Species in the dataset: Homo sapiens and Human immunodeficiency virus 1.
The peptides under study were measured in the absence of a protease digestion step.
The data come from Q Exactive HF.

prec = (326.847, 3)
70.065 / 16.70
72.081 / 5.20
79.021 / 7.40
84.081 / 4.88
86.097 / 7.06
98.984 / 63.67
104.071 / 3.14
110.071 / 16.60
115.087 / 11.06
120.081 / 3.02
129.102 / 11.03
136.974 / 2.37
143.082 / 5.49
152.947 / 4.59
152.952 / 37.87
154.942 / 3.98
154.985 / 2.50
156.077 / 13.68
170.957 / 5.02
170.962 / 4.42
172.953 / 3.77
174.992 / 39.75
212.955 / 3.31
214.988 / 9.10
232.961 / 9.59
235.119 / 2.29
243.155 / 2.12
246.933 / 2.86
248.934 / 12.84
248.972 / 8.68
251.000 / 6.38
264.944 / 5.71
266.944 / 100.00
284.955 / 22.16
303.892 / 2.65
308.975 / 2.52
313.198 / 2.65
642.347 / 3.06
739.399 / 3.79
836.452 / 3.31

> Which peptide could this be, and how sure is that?
AAPPHVIHH
Certainty: 0.95

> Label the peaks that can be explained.
70.065 imm(P) | 72.081 imm(V) | 86.097 imm(L/I) | 110.071 imm(H) | 115.087 a2 | 143.082 b2 | 156.077 y1 | 642.347 y5 | 739.399 y6 | 836.452 y7

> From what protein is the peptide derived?
Myelin-associated neurite-outgrowth inhibitor (FAM168B, A1KXE4, Homo sapiens), residues 110 to 118.

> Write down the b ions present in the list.
b2.

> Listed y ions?
y1, y5, y6 and y7.

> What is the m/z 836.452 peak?
m/z 836.452 represents y7, namely the last 7 residues (PPHVIHH), charge 1+.